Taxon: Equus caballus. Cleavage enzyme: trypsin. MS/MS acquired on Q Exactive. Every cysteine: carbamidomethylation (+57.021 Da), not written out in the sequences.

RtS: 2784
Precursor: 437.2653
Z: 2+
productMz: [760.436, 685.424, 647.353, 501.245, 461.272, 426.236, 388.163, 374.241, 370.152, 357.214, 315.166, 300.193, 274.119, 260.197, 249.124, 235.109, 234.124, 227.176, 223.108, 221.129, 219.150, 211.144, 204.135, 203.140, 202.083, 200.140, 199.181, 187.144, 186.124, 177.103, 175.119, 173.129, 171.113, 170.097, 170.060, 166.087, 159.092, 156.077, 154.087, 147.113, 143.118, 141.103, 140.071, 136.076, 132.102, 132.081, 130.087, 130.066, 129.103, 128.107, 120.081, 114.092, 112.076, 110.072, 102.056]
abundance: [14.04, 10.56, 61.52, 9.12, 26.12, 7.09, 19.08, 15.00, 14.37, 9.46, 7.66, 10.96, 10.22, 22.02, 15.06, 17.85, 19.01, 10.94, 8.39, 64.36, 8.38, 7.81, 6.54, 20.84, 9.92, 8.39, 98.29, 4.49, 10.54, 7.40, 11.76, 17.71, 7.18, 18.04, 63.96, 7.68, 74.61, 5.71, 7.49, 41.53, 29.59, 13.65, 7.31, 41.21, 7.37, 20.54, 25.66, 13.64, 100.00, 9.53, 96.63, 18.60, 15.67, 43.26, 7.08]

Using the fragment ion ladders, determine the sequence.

With a charge of 2+, the precursor at m/z 437.2653 amounts to 872.516 Da as a neutral molecule.

Reading from the C-terminal end, the y series starts at water plus a proton (19.018):
y1 147.113: +128.095 = K
y2 260.197: +113.084 = L/I
y3 374.241: +114.044 = N
y4 461.272: +87.031 = S
y5 647.353: +186.081 = W
y6 760.436: +113.083 = L/I
Difference between MH+ and the last y ion: 113.09 = L/I

Matched to IIWSNLK, 872.512 Da calc. These steps cannot tell L from I.

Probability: 99%
Labelled peaks: 129.103 = y1-18; 130.087 = y1-17; 147.113 = y1; 159.092 = imm. W; 199.181 = a2; 227.176 = b2; 260.197 = y2; 315.166 = int(SNL); 357.214 = y3-17; 370.152 = int(WSN-18); 374.241 = y3; 388.163 = int(WSN); 461.272 = y4; 501.245 = int(IWSN); 647.353 = y5; 760.436 = y6